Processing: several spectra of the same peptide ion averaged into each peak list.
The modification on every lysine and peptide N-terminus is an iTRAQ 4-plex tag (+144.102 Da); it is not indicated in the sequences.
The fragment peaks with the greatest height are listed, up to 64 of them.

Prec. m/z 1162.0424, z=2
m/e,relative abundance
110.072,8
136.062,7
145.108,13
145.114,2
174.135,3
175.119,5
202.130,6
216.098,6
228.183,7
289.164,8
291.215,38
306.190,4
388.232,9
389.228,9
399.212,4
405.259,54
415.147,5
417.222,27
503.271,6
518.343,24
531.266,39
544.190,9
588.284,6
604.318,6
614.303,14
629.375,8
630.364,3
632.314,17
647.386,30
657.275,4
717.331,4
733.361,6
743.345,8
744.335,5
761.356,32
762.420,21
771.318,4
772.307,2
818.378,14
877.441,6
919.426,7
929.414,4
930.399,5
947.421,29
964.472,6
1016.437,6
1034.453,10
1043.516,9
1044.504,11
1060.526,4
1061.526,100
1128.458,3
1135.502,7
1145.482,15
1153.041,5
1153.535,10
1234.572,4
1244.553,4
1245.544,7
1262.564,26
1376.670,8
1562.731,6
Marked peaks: 145.108 = whole tag, 174.135 = a1+, 202.130 = b1+, 216.098 = int SQ, 289.164 = b2+, 291.215 = y1+, 388.232 = y2-NH3+, 389.228 = a3+, 399.212 = b3-H2O+, 405.259 = y2+, 415.147 = int PSDD, 417.222 = b3+, 503.271 = a4+, 518.343 = y3+, 531.266 = b4+, 544.190 = int PSDDE, 604.318 = a5+, 614.303 = b5-H2O+, 629.375 = y4-H2O+, 630.364 = y4-NH3+, 632.314 = b5+, 647.386 = y4+, 657.275 = int PSDDEI, 733.361 = a6+, 743.345 = b6-H2O+, 744.335 = b6-NH3+, 761.356 = b6+, 762.420 = y5+, 818.378 = b7+, 877.441 = y6+, 919.426 = a8+, 929.414 = b8-H2O+, 930.399 = b8-NH3+, 947.421 = b8+, 964.472 = y7+, 1016.437 = b9-H2O+, 1034.453 = b9+, 1043.516 = y8-H2O+, 1044.504 = y8-NH3+, 1061.526 = y8+, 1145.482 = b10-H2O+, 1153.041 = prec-H2O++, 1153.535 = prec-NH3++, 1234.572 = a11+, 1244.553 = b11-H2O+, 1245.544 = b11-NH3+, 1262.564 = b11+, 1376.670 = y11+, 1562.731 = y13+
Putative peptide: GSQNTEGESEVPSDDEINK - confident
Elemental formula: C88[13C]6H151N25[15N]2O41 | Bonds covered: 17 of 18 | Protein: High molecular weight rhoptry protein 2 (RhopH2, C0H571) | Location: 130-148 | Protein's organism: Plasmodium falciparum | Order not fixed by the main ion series: E10-V11

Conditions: Sample: Plasmodium falciparum. Tandem mass spectra were obtained by HCD.